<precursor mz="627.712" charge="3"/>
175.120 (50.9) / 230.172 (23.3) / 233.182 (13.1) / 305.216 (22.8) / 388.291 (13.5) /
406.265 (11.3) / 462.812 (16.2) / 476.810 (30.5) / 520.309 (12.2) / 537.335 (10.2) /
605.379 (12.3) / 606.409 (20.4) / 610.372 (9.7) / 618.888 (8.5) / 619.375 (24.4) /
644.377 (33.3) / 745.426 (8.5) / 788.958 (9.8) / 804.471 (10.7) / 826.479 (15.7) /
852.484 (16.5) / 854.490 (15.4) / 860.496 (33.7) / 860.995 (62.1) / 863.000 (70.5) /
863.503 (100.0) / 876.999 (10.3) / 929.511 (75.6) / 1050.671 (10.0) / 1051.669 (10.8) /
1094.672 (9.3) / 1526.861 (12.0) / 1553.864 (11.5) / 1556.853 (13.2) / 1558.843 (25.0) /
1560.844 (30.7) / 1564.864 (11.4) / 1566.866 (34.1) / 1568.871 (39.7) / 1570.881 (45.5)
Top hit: (tmtpro)-TNK(tmtpro)PSTPTTAVR
Probability: 0.99
PTMs: a TMTpro tag on the N-terminus and a TMTpro tag on K3 | Monoisotopic mass: 1880.0977 Da | Backbone bonds with an ion: 7 of 11 | Taxon: Mus musculus | Measured neutral mass: 1880.114 Da | Order not fixed by the main ion series: P4-S5, P7-A10
Fragment ions: 929.511 [y9+] | 175.120 [y1+] | 644.377 [y6+] | 476.810 [b3++] | 619.375 [b6++] | 305.216 [intact tag] | 520.309 [b2+] | 406.265 [b1+] | 804.471 [b10++] | 610.372 [b6-H2O++] | 745.426 [y7+]

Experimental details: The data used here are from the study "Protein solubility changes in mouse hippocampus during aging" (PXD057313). Sampled organism(s): Mus musculus. Recorded for this sample: run type: fraction series; material: hippocampus; fraction: 1. The digestion used trypsin. MS2 spectra: HCD, acquired on Orbitrap Exploris 480.